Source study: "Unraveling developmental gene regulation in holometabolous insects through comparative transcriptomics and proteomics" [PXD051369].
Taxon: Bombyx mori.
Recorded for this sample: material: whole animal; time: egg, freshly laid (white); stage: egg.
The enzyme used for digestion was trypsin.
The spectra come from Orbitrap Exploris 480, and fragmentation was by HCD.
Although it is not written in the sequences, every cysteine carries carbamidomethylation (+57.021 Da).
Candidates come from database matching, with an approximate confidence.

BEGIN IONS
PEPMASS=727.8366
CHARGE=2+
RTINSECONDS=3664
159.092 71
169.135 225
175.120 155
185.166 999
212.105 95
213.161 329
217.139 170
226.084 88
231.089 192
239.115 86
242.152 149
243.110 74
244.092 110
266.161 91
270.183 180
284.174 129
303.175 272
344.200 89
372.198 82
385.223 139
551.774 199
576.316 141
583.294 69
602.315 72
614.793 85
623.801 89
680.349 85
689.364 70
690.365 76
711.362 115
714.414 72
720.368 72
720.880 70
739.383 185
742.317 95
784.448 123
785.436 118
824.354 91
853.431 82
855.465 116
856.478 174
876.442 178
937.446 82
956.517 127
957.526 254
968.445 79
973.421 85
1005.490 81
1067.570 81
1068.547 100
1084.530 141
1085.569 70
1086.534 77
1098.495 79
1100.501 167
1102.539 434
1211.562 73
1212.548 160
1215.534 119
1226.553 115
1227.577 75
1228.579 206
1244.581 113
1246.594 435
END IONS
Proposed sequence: IMNEDYSALDQR
Reliability: probable
Theoretical neutral mass: 1453.6507 Da
Precursor mass error: +5.4 ppm
Cleavages seen: 4 of 11
Protein match: Carboxylesterase type B domain-containing protein (A0A8R2ALI7)
Location: 346-357
Organism: Bombyx mori
Order not fixed by the main ion series: I1-Y6, A8-D10
Annotation: y2 303.175; a2 217.139; y1 175.120; y5 602.315; y6 689.364